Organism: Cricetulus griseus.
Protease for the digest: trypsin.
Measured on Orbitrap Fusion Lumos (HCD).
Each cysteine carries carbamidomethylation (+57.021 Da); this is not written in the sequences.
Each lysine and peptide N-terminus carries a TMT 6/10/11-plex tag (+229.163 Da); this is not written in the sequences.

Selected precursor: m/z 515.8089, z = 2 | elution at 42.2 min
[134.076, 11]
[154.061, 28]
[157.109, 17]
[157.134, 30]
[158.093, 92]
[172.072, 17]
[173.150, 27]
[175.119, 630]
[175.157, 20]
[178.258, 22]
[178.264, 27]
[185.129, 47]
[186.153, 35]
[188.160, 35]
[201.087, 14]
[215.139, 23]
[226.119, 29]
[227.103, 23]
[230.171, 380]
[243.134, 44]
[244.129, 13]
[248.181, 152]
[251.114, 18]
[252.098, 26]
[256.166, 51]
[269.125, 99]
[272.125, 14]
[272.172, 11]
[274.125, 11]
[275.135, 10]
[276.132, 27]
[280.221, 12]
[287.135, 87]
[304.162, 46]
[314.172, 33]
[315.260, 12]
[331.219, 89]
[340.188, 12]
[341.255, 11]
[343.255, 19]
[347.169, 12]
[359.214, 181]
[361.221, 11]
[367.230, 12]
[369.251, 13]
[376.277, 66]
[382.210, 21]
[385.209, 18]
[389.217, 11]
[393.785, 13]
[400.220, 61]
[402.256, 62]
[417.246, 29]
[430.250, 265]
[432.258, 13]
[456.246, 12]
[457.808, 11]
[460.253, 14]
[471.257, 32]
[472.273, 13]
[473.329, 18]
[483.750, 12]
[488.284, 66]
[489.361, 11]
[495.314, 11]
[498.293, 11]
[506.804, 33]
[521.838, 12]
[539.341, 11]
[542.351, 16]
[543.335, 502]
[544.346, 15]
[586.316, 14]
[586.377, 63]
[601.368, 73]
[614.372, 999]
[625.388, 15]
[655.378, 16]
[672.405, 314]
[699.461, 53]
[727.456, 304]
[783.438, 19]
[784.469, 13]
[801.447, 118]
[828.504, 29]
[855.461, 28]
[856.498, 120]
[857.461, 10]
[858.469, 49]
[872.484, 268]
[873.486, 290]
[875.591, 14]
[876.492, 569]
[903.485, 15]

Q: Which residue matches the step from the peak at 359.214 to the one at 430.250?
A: Spacing 71.036 -> alanine (A), residue mass 71.037.

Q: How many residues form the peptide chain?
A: Peptide length = 7 residues.

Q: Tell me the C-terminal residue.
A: R, that is, arginine.

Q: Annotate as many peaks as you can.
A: 175.119 -> y(1), 304.162 -> y(2), 417.246 -> y(3), 488.284 -> y(4), 601.368 -> y(5), 672.405 -> y(6), 359.214 -> b(1), 430.250 -> b(2), 543.335 -> b(3), 614.372 -> b(4), 727.456 -> b(5), 856.498 -> b(6), 157.109 -> y(1)-H2O, 158.093 -> y(1)-NH3, 287.135 -> y(2)-NH3, 400.220 -> y(3)-NH3, 471.257 -> y(4)-NH3, 655.378 -> y(6)-NH3, 331.219 -> a(1), 402.256 -> a(2), 586.377 -> a(4), 699.461 -> a(5), 828.504 -> a(6), 506.804 -> precursor-H2O++, 157.134 -> internal-AL-CO, 185.129 -> internal-AL, 215.139 -> internal-LE-CO, 243.134 -> internal-LE, 256.166 -> internal-ALA, 314.172 -> internal-ALE, 369.251 -> internal-ALAL, 230.171 -> cleaved tag

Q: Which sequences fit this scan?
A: EALALER
Probability correct: 0.99

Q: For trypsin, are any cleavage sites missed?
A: Missed cleavages: none.

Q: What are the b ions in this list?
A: b1, b2, b3, b4, b5 and b6.